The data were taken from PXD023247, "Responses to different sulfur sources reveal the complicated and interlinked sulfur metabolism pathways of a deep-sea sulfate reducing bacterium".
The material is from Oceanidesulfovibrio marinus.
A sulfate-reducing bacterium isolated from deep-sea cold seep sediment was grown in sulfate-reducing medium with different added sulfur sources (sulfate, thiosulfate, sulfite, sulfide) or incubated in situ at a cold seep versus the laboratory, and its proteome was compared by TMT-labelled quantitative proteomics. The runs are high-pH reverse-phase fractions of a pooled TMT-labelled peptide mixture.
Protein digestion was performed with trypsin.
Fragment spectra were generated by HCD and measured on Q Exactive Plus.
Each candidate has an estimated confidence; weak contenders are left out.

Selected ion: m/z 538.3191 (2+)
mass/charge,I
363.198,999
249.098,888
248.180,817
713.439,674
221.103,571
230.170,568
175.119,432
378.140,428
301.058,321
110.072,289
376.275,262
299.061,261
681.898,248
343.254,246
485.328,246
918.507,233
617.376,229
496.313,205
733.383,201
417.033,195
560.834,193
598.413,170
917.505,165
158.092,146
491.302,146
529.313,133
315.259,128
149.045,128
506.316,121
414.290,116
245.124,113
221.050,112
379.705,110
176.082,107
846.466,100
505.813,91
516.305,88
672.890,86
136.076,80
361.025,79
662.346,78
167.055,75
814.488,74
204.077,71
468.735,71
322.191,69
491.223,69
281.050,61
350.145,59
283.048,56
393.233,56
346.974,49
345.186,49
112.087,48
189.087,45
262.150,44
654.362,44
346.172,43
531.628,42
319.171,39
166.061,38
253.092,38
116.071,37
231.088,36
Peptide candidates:
1. (tmt)-LAALDTSR: 0.99
Modified residues: a TMT 6/10/11-plex tag on the N-terminus | Molecular formula: C43[13C]4H83N12[15N]O15 | Calculated monoisotopic mass: 1074.6236 Da | Matched intensity: 38% | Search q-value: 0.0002 | Taxon: Oceanidesulfovibrio marinus
Explained peaks: R-NH3 immonium at 112.087, y1-NH3 at 158.092, y1 at 175.119, tag ion at 230.170, y2-NH3 at 245.124, y2 at 262.150, a1 at 315.259, b1 at 343.254, y3-H2O at 345.186, y3-NH3 at 346.172, y3 at 363.198, b2 at 414.290, b3 at 485.328, prec-H2O++ at 529.313, b4 at 598.413, y6 at 662.346, b5 at 713.439, y7 at 733.383, b6 at 814.488